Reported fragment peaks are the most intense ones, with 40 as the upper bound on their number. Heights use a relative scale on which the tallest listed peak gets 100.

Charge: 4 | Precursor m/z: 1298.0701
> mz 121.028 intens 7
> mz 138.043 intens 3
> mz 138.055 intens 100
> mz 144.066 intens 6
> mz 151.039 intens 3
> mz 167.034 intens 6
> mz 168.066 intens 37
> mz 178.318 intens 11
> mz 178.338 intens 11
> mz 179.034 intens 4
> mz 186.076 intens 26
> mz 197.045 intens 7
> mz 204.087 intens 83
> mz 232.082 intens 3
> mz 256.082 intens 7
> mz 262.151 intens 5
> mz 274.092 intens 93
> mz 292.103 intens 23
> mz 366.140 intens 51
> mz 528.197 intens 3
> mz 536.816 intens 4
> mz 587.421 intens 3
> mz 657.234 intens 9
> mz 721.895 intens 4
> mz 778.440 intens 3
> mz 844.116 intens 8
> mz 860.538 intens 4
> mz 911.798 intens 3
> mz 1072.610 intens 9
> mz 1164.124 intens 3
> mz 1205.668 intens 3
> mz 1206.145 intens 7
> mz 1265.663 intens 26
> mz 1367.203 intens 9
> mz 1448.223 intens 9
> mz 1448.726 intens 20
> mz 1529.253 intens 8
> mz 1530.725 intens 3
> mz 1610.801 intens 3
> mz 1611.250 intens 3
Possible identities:
1) [TMT6plex]-K[TMT6plex]LC[Carbamidomethyl]PDC[Carbamidomethyl]PLLAPLN[Glycan:HexNAc5Hex6NeuAc3]DSR at M+1 [0.90]
Mods: a TMT 6/10/11-plex tag on the N-terminus, a TMT 6/10/11-plex tag on K1, carbamidomethylation on C3, carbamidomethylation on C6 and an N-glycan of composition HexNAc5Hex6NeuAc3 on N13
Elemental formula: C204[13C]8H349N33[15N]2O108S2
Share of listed intensity explained: 87%
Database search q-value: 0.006
From protein: Alpha-2-HS-glycoprotein (AHSG, P12763)
Protein positions: 144-159
Measured neutral mass: 5188.251 Da (M+1 peak)
Order not fixed by the main ion series: L2-C3, P4-D5, C6-L8, A10-D14, S15-R16
Identified fragments: 138.06 [HexNAc fragment oxonium], 144.07 [HexNAc fragment oxonium], 168.07 [HexNAc-2H2O oxonium], 186.08 [HexNAc-H2O oxonium], 204.09 [HexNAc oxonium], 262.15 [y2], 274.09 [NeuAc-H2O oxonium], 292.10 [NeuAc oxonium], 366.14 [HexHexNAc oxonium], 528.20 [Hex2HexNAc oxonium], 536.82 [b5²⁺], 587.42 [b1], 657.23 [HexHexNAcNeuAc oxonium], 721.90 [b8²⁺], 778.44 [b9²⁺], 844.12 [Y1³⁺], 860.54 [b3], 911.80 [Y2³⁺], 1072.61 [b5], 1164.12 [Y0²⁺], 1265.66 [Y1²⁺], 1367.20 [Y2²⁺], 1448.22 [Y3²⁺], 1448.73 [Y3²⁺ M+1], 1529.25 [Y4²⁺]

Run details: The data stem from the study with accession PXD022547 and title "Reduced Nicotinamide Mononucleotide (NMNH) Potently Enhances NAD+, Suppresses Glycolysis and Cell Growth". Species: Homo sapiens. Conditions of this sample: material: cultured cells. Cleavage enzyme: trypsin. Fragmentation: HCD; instrument: Orbitrap Fusion Lumos.